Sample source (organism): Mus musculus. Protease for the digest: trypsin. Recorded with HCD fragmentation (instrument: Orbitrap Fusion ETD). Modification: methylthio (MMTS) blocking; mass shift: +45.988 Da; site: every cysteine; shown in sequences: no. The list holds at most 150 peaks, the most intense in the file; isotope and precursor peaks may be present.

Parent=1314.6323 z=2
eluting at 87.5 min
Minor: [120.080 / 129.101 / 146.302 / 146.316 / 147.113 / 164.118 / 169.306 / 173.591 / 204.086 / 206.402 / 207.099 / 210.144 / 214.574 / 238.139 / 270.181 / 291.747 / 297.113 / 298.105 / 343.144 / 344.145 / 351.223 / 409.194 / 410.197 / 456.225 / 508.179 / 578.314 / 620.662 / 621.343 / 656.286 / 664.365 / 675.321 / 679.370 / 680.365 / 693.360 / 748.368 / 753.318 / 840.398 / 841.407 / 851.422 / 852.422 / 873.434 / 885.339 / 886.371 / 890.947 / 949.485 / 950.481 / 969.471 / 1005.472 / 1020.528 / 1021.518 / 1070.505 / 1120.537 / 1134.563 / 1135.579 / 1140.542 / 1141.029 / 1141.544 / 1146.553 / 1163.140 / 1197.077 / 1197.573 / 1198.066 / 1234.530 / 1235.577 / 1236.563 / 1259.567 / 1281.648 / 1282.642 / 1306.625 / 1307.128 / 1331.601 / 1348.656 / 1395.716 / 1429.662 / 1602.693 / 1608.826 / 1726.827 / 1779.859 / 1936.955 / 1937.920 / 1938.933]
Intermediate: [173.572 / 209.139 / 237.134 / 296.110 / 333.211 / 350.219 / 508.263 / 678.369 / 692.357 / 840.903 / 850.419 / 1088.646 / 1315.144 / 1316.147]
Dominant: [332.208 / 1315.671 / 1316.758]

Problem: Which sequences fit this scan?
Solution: HVIPMNPNTDDLFNAVGDGIVLCK (99%)

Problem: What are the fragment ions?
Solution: 120.080: immonium F; 129.101: y1-H2O; 147.113: y1; 209.139: a2; 210.144: a2 M+1; 237.134: b2; 238.139: b2 M+1; 270.181: GIV internal; 296.110: y2; 297.113: y2 M+1; 332.208: b3-H2O; 333.211: b3-H2O M+1; 343.144: PMN internal; 344.145: DDL internal; 350.219: b3; 351.223: b3 M+1; 409.194: y3; 410.197: y3 M+1; 508.263: y4; 578.314: b5; 621.343: y5; 656.286: PNTDDL internal; 664.365: a6; 678.369: y6; 679.370: y6 M+1; 692.357: b6; 693.360: b6 M+1; 840.398: b15^2; 840.903: b15^2 M+1; 841.407: b15^2 M+2; 850.419: y8; 851.422: y8 M+1; 852.422: y8 M+2; 949.485: y9; 950.481: y9 M+1; 1020.528: y10; 1134.563: y11; 1281.648: y12; 1282.642: y12 M+1

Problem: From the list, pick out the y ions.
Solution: y1, y2, y3, y4, y5, y6, y8, y9, y10, y11 and y12.